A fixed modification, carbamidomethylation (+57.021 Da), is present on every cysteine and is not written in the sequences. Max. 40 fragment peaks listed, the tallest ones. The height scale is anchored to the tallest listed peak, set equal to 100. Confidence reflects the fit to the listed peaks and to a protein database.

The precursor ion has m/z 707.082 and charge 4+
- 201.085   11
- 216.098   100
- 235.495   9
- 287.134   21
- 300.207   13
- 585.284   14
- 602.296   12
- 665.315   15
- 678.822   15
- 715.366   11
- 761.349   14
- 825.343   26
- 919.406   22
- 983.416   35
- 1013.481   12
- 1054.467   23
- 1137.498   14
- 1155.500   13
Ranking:
- SQAETNEVKGHYLNVTAGTCEEM[Oxidation]LK | good
Modifications: oxidation on M23
Calculated mass: 2824.3008 Da
Share of listed intensity explained: 66%
Protein: Ribulose bisphosphate carboxylase large chain (cbbL, Q44176)
Protein positions: 223-247
Observed mass: 2824.299 Da
Residues whose order the peaks leave open: S1-Q2, E4-V15, T16-A17, G18-T19, E21-K25
Annotation: y5+ 665.32, y6+ 825.34, y8+ 983.42, y10+ 1155.50, b2+ 216.10, b3+ 287.13, y6-CH4SO+ 761.35, y10-H2O+ 1137.50, int(AE) 201.09

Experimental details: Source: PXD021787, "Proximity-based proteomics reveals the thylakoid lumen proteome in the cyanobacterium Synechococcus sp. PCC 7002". Organisms in this study: Synechococcus sp. and Picosynechococcus sp. PCC 7002. Experimental condition: strain: PCC 7002; material: cells; medium: A+ medium, 37 °C, continuous light; treatment: biotin-phenol 2.5 mM 30 min then H2O2 10 mM 1 min (APEX2 labelling); extract: streptavidin enrichment of biotinylated proteins, on-bead trypsin digest. The digestion used trypsin. Note that the instrument was Q Exactive HF-X. Fragment m/z values are singly charged equivalents where a charge could be assigned, and as recorded otherwise.